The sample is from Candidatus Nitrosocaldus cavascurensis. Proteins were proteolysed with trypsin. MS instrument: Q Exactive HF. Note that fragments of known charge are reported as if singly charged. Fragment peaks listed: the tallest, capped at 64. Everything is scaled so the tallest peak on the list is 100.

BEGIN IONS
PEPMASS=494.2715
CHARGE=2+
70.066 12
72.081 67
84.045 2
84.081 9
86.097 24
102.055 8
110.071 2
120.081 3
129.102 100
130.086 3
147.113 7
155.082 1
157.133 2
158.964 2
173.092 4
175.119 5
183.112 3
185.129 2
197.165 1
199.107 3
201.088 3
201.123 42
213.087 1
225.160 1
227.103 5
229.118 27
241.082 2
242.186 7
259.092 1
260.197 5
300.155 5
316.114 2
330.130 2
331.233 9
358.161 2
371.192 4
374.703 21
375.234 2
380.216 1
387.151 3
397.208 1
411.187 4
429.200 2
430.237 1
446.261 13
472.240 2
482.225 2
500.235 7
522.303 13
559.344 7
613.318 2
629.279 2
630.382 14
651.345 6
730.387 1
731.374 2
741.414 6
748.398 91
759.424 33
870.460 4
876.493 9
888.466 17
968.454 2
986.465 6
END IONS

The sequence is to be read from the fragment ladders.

The precursor sits at m/z 494.2715 with charge 2+, so the neutral mass is 986.528 Da.

With water plus a proton (19.018) as the starting point, the y ladder from the C-terminus reads:
y1 147.113: +128.095 = K
y2 260.197: +113.084 = L/I
y3 331.233: +71.036 = A
y4 446.261: +115.028 = D
y5 559.344: +113.083 = L/I
y6 630.382: +71.038 = A
y7 759.424: +129.042 = E
y8 888.466: +129.042 = E
Going from the last y ion to the whole peptide (MH+): 99.07 = V

b series read N-terminus first; origin at a proton (1.007):
b2 229.118: +228.111 = a gap, perhaps D + L/I, or E + V, or M + P
b3 358.161: +129.043 = E
b4 429.200: +71.039 = A

The assignment is VEEAIDALK, and calculation gives its mass as 986.528 Da. Caveat: nothing in these steps tells L from I.

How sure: firm, 99%
Marked peaks: 72.081 -> Imm-V, 84.045 -> Imm-E-18, 84.081 -> Imm-K-17, 86.097 -> Imm-L/I, 102.055 -> Imm-E, 129.102 -> y1-18, 130.086 -> y1-17, 147.113 -> y1, 157.133 -> int. AI-28, 173.092 -> int. EA-28, 185.129 -> int. AI, 201.088 -> int. EA, 201.123 -> a2, 229.118 -> b2, 241.082 -> int. EE-18, 242.186 -> y2-18, 259.092 -> int. EE, 260.197 -> y2, 300.155 -> int. AID, 330.130 -> int. EEA, 331.233 -> y3, 358.161 -> b3, 371.192 -> int. AIDA, 380.216 -> y7(2+), 411.187 -> b4-18, 429.200 -> b4, 446.261 -> y4, 559.344 -> y5, 630.382 -> y6, 741.414 -> y7-18, 759.424 -> y7, 870.460 -> y8-18, 888.466 -> y8